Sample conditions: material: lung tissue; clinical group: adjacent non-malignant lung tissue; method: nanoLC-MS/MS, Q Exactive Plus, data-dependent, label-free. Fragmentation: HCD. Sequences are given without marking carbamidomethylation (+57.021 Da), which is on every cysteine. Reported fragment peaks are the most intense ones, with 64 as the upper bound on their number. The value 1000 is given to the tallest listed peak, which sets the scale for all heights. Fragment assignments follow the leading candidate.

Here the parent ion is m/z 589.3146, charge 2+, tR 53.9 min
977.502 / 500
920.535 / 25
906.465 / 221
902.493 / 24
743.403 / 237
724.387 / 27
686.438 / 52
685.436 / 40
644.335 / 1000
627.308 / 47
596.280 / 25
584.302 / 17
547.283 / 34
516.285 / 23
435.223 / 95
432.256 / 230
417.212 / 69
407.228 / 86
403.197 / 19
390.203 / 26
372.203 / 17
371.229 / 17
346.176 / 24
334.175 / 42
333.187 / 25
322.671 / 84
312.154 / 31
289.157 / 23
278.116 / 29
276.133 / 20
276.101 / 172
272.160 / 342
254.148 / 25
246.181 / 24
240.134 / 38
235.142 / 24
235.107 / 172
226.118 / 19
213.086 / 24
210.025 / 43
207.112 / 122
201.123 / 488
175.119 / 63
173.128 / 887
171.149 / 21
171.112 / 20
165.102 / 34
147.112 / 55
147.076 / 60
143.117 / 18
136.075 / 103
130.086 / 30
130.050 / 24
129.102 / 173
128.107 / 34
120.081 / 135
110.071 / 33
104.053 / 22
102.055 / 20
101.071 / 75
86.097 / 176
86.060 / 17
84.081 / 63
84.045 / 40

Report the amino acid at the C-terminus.
That is arginine (R).

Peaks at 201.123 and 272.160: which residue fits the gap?
The difference is 71.037, which corresponds to alanine (A), residue mass 71.037.

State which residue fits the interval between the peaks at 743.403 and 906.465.
The gap amounts to 163.062; the matching residue is tyrosine (Y) at residue mass 163.063.

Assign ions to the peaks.
imm. Y at 136.08; internal-VA-CO at 143.12; internal-VA at 171.11; a2 at 173.13; y1 at 175.12; b2 at 201.12; internal-AY-CO at 207.11; internal-PD at 213.09; internal-AY at 235.11; b3-H2O at 254.15; b3 at 272.16; internal-VPD at 312.15; y6²⁺ at 322.67; y3 at 333.19; internal-VAY at 334.18; y7²⁺ at 372.20; a4 at 407.23; b4-H2O at 417.21; y4 at 432.26; b4 at 435.22; b5-H2O at 516.29; y5 at 547.28; y6-NH3 at 627.31; y6 at 644.34; y7 at 743.40; y8 at 906.47; y9 at 977.50

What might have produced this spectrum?
* TVAYVPDVTGR | 99%

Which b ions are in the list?
b2, b3 and b4.

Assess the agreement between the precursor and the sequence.
From the calculated m/z, 589.3142, an error of +0.6 ppm follows.

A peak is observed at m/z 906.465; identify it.
The ion at m/z 906.465 is y8, corresponding to the last 8 residues (YVPDVTGR), charge 1+.

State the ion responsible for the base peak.
At m/z 644.335 the ion is y6, which denotes the last 6 residues (PDVTGR), charge 1+.